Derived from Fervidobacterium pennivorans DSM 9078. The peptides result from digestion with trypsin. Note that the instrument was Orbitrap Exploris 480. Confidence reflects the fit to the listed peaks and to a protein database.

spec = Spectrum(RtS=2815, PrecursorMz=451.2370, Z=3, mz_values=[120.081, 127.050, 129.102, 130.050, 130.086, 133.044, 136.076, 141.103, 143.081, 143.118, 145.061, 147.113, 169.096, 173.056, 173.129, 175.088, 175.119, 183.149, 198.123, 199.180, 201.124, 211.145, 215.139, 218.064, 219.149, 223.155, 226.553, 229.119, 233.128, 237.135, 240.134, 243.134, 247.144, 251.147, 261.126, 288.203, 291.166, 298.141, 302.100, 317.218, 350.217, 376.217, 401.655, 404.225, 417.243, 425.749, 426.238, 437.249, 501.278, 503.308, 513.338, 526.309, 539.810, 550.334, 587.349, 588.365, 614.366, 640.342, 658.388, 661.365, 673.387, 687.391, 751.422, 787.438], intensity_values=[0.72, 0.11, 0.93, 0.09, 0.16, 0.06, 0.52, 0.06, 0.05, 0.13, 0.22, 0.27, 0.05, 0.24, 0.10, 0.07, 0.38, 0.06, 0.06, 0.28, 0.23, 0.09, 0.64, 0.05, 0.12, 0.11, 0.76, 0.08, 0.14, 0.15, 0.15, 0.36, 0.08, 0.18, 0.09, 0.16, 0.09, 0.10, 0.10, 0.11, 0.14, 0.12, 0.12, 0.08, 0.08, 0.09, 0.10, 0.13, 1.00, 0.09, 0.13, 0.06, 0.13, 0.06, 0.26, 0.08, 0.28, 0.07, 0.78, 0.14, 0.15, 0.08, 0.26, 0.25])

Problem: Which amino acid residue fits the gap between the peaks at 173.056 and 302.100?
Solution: The gap equals 129.044 and corresponds to glutamate (E), which has a residue mass of 129.043.

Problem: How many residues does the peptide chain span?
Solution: The peptide has 13 residues.

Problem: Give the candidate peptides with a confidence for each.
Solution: DGESLVHIPASAR
Posterior probability: 99%

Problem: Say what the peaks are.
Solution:
145.061: a2
173.056: b2
175.119: y1
251.147: y5++
302.100: b3
350.217: internal LVH
376.217: y7++
404.225: y4
425.749: y8++
437.249: internal SLVH
501.278: y5
614.366: y6
751.422: y7

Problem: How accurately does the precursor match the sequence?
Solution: The calculated m/z equals 451.2370; accordingly, the error equals 0.0 ppm.

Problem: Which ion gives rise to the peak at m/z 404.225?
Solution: The ion y4 accounts for m/z 404.225: the last 4 residues (ASAR), charge 1+.

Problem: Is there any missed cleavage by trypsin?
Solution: No.